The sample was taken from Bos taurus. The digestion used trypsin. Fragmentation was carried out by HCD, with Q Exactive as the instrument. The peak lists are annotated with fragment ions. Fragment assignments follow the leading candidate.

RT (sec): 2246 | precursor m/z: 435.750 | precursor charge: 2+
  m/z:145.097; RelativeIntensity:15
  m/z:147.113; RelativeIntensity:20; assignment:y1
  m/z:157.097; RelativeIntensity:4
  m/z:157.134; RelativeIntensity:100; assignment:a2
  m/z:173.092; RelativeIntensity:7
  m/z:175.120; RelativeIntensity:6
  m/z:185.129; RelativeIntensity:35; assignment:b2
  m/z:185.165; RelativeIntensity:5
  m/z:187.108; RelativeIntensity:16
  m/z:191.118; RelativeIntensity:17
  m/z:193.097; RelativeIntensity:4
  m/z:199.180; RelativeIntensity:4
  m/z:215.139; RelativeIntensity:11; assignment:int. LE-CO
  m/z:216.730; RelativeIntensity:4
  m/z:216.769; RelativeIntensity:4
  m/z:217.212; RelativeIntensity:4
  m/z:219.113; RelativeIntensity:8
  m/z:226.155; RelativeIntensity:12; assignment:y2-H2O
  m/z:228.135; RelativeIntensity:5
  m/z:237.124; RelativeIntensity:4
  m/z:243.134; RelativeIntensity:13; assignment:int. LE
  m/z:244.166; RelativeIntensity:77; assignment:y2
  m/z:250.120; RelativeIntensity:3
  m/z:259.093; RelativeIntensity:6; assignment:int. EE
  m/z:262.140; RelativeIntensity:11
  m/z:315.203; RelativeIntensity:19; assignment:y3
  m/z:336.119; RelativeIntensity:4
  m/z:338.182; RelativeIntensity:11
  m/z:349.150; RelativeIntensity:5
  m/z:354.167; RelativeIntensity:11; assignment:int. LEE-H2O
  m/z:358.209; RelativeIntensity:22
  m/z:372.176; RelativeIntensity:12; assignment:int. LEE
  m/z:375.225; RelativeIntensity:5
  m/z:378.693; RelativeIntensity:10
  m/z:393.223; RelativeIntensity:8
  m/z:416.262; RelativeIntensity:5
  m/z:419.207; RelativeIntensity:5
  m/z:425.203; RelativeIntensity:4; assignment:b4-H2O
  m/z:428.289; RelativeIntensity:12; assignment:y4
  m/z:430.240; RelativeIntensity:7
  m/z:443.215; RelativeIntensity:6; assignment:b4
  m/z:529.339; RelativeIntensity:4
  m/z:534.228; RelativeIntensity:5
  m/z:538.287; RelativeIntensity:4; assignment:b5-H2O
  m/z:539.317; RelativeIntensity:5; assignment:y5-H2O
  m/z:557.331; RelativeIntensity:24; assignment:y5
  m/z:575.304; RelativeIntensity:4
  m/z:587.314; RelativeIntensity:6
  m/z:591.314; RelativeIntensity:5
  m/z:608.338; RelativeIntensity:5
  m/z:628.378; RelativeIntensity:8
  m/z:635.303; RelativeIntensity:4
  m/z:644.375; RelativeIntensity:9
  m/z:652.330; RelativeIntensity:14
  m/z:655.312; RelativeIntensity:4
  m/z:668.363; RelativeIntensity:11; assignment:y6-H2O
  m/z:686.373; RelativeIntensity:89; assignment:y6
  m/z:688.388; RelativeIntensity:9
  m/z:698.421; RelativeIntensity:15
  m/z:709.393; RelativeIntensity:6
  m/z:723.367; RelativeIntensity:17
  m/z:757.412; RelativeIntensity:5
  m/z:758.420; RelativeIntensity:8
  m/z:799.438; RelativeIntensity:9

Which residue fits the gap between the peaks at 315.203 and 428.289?
The peaks are 113.086 apart, matching leucine or isoleucine (L/I) with residue mass 113.084.

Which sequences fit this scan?
ALEELAPK, probability 0.99

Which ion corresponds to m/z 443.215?
The peak at m/z 443.215 belongs to b4, i.e. the first 4 residues (ALEE), charge 1+.